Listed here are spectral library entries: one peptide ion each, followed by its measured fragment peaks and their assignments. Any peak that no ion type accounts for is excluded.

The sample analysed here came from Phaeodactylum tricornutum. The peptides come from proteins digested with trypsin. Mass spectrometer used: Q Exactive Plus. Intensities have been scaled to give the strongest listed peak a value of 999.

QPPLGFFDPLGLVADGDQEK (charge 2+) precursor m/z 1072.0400
147.112	299	y1
173.055	230	internal DG
183.148	503	internal PL-CO
208.107	536	b2-H2O
209.091	230	b2-NH3
211.143	237	internal PL
213.086	104	internal DP
216.096	98	internal DQ-CO
244.091	577	internal DQ
258.145	97	y2-H2O
268.165	398	internal PLG
306.144	228	b3-NH3
386.201	93	y3-H2O
404.216	87	y3
415.233	95	internal PLGF
419.225	275	b4-NH3
476.249	741	b5-NH3
576.258	538	y5
623.309	230	b6-NH3
677.324	239	internal PLGFFD
691.292	256	y6
762.319	451	y7
861.389	281	y8
884.420	270	b8-H2O
974.464	99	y9
1031.502	383	y10
1063.045	82	precursor-H2O^2
1063.523	211	precursor-NH3^2
1095.553	90	b10-NH3
1241.638	999	y12
1356.669	248	y13
1503.732	180	y14
1917.948	104	y18
Assignment confidence: very high

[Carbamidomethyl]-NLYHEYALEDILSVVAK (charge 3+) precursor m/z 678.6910
144.077	116	a1
147.113	281	y1
157.134	167	internal AL-CO
172.071	152	b1
185.128	76	internal AL
187.108	125	internal SV
200.139	98	y2-H2O
201.123	399	y2-NH3
215.138	117	internal LE-CO
218.150	487	y2
227.066	104	internal ED-H2O
229.118	162	internal DI
243.133	132	internal LE
245.076	143	internal ED
257.161	500	a2
267.106	102	internal HE
285.155	287	b2
286.178	112	internal SVV
300.191	129	y3-NH3
301.128	222	internal YH
317.218	405	y3
342.202	65	internal DIL
357.212	75	internal SVVA
358.160	233	internal LED
399.261	74	y4-NH3
416.286	203	y4
430.171	260	internal YHE
448.218	85	b3
501.209	163	internal HEYA
503.319	725	y5
557.282	70	a4
585.278	218	b4
616.402	838	y6
686.325	100	a5
697.290	110	b5-NH3
714.319	613	b5
729.486	207	y7
844.512	482	y8
849.384	64	a6
860.350	169	b6-NH3
877.383	584	b6
931.397	194	b7-NH3
948.421	999	b7
955.547	93	y9-H2O
973.558	336	y9
1061.502	232	b8
1305.575	323	b10
Assignment confidence: high

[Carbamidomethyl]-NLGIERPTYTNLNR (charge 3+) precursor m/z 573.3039
136.075	107	immonium Y
143.117	93	internal LG-CO
144.076	163	a1
158.092	29	y1-NH3
171.112	46	internal LG
172.071	147	b1
175.118	145	y1
228.134	21	internal NL
257.159	345	a2
268.128	34	b2-NH3
272.134	33	y2-NH3
285.155	58	b2
286.151	18	internal ER
325.148	30	b3-NH3
402.245	25	y3
456.254	49	internal GIER
489.751	21	y8^2
516.286	49	y4
559.292	24	y9-NH3^2
567.801	93	y9^2
617.334	58	y5
623.319	29	y10-H2O^2
632.322	142	y10^2
688.865	85	y11^2
708.372	29	y12-H2O^2
708.864	68	y12-NH3^2
717.375	999	y12^2
773.918	71	y13^2
780.395	31	y6
978.495	190	y8
1246.607	17	y10-NH3
Assignment confidence: high